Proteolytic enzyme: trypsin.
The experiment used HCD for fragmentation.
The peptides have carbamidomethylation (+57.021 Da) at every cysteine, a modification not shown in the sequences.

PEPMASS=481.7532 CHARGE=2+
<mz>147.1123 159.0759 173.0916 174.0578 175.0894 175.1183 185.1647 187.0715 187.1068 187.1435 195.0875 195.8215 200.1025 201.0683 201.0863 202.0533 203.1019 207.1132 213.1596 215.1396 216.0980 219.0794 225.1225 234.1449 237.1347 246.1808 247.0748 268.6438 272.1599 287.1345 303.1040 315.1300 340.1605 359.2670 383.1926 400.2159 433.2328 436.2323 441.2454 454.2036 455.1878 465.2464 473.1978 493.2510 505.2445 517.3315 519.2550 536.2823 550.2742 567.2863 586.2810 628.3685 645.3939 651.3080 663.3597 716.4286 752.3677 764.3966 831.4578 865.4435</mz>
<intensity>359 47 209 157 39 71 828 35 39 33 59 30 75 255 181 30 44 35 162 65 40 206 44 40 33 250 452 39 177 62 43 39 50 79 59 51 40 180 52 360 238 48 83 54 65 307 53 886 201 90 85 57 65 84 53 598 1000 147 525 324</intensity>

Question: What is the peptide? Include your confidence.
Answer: MDAQSAIVK
How sure: 0.99
Also possible: n/a

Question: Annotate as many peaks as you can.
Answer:
- y7, 716.4286
- y8, 831.4578
- b2, 247.0748
- y1, 147.1123
- y5, 517.3315
- y2, 246.1808
- a2, 219.0794
- int(SAI), 272.1599
- y3, 359.2670
- y6, 645.3939
- int(AQS), 287.1345
- y6-NH3, 628.3685
- int(QSAI), 400.2159
- int(DAQ), 315.1300

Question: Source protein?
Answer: Nucleotide-gated potassium channel protein (B9G79_05725, A0A1Z3N6I6, Bdellovibrio bacteriovorus), residues 1 to 9.

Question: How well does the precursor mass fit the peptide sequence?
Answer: Theoretical m/z 481.7524; mass error +1.6 ppm.

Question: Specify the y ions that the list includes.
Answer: y1, y2, y3, y5, y6, y7 and y8.